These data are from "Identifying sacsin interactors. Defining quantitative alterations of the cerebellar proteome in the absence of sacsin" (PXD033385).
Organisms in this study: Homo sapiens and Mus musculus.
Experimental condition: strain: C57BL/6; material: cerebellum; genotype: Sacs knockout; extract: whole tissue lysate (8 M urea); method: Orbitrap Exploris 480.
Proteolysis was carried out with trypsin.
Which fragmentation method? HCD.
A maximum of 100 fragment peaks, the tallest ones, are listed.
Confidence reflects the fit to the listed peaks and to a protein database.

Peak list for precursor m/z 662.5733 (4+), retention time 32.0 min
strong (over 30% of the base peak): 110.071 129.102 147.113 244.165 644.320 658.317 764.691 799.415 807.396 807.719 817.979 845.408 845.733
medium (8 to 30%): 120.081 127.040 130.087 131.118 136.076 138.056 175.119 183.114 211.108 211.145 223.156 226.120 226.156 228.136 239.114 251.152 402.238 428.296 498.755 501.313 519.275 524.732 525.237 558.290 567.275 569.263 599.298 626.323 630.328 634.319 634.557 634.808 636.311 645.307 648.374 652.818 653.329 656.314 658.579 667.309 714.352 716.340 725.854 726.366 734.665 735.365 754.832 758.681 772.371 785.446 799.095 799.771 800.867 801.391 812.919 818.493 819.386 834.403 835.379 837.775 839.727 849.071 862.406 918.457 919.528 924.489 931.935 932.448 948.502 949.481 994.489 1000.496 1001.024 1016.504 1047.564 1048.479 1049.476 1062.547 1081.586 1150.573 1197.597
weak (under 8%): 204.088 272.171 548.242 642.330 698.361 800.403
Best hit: INKPRAEDSGEYHCVYHFVSAPK 0.99
Formula: C118H175N33O35S; Monoisotopic mass: 2646.2649 Da; Mass error: -0.3 ppm; Intensity explained: 46%; Bond coverage: 15 of 22; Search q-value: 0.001; Measured neutral mass: 2646.264 Da
Fragment assignments:
y(1): 147.113
y(2): 244.165
y(4): 402.238
y(5): 501.313
y(5)^2+: 251.152
y(6): 648.374
y(7): 785.446
y(8): 948.502
y(9): 1047.564
y(10): 1150.573
y(11)^2+: 644.320
y(12)^2+: 725.854
y(15)^2+: 862.406
y(20)^3+: 764.691
y(21)^3+: 807.396
y(22)^3+: 845.408
b(2): 228.136
b(8): 924.489
b(11): 1197.597
b(11)^2+: 599.298
b(14)^2+: 800.867
b(15)^3+: 567.275
b(16)^2+: 931.935
b(17)^3+: 667.309
b(18)^3+: 716.340
b(22)^3+: 834.403
y(1)-H2O: 129.102
y(1)-NH3: 130.087
y(2)-H2O: 226.156
b(2)-NH3: 211.108
b(9)-NH3: 994.489
p-NH3^4+: 658.317
imm(H): 110.071
imm(F): 120.081
imm(Y): 136.076